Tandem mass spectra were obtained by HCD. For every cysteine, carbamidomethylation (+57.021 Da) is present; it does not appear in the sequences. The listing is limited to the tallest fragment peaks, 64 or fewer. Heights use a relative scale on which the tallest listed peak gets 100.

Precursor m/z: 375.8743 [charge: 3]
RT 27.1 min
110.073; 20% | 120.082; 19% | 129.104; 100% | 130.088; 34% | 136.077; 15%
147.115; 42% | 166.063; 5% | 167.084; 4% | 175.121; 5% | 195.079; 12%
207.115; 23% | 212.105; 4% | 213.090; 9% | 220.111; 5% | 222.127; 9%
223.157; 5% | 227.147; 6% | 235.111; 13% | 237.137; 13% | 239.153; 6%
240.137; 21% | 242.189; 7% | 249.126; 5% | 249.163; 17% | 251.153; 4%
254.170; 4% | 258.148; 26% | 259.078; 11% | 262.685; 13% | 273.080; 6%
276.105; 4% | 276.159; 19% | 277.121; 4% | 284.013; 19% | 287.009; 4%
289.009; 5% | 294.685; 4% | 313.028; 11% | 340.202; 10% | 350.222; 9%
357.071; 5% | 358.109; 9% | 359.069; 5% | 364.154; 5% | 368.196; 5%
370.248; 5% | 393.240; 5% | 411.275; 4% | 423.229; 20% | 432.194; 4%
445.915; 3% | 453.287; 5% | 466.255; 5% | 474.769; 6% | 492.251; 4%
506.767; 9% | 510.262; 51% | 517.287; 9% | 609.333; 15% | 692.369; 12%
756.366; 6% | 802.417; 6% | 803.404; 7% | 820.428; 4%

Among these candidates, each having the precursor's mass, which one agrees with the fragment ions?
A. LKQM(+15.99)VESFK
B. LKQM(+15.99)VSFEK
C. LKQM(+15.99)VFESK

The answer is LKQM(+15.99)VSFEK, option B. Ion matches (b and y): 8 for A, 10 for B and 8 for C.

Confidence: near certain
Peak labels: immonium F 120.082 | y1-H2O 129.104 | y1-NH3 130.088 | y1 147.115 | b2 242.189 | y2-H2O 258.148 | y2 276.159 | SFE internal 364.154 | b3 370.248 | y3 423.229 | b4-CH4SO 453.287 | y8-CH4SO^2+ 474.769 | y4-H2O 492.251 | y8^2+ 506.767 | y4 510.262 | b4 517.287 | y5 609.333 | y6-CH4SO 692.369 | y6 756.366 | y7-CH4SO 820.428